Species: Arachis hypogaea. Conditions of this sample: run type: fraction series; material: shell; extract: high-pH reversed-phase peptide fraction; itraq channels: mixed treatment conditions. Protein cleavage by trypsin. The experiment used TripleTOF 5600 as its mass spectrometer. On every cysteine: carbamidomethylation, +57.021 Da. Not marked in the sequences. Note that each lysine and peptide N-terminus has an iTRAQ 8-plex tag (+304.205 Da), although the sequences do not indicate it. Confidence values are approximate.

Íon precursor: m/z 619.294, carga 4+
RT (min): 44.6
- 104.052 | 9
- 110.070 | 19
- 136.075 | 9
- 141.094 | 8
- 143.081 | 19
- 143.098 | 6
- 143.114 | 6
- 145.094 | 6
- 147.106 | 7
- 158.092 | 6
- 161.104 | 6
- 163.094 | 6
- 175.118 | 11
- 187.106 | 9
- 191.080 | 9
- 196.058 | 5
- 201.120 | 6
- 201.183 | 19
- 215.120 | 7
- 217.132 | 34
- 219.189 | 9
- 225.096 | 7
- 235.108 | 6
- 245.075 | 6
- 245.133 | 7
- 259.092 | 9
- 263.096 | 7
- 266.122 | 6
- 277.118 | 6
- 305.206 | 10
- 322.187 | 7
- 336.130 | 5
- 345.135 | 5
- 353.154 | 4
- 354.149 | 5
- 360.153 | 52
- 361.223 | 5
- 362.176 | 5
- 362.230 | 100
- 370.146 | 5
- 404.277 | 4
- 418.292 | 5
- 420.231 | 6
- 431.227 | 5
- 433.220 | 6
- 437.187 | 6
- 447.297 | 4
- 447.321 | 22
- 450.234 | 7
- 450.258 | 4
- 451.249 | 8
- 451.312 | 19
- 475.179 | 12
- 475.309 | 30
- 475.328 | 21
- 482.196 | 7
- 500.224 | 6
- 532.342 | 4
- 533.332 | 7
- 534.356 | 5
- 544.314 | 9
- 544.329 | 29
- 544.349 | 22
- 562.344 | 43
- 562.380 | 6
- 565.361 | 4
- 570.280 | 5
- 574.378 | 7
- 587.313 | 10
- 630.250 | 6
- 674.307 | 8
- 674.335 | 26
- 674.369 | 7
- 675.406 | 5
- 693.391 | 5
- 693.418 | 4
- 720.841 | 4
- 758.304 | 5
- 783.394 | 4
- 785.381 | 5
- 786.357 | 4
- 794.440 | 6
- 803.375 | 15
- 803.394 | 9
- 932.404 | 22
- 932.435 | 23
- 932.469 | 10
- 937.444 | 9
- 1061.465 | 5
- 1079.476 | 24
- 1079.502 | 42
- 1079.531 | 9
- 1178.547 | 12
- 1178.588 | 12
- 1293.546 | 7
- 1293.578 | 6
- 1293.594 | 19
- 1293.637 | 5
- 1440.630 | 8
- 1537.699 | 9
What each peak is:
b1	362.230
internal DPF	360.153
b3	562.344
y8	1079.502
b2	475.309
y5	674.335
y7	932.435
a2	447.321
b3-18	544.349
imm(H)	110.070
y6	803.375
internal DPFD	475.179
y9	1178.547
y1	175.118
y4	587.313
b6	937.444
imm(M)	104.052
y12	1537.699
internal EE	259.092
y11	1440.630
y2	322.187
internal ESHQ	482.196
y3	450.234
internal SH	225.096
y3-17	433.220
y1-17	158.092
internal FE	277.118
y10	1293.578
internal SHQF	500.224
internal HQ	266.122
internal IS	201.120
internal ED	245.075
b4	693.391
y8-18	1061.465
y4-17	570.280
y6-18	785.381
a3	534.356
internal SHQ	353.154
y6-17	786.357
y11(2+)	720.841
Peptide call: GISMEDPFDVFEESHQFR
Match confidence: near certain, 99%
Competing matches: none found
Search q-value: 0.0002 | Organism: Arachis hypogaea | Precursor neutral mass: 2473.147 Da | Residues whose order the peaks leave open: E5-D6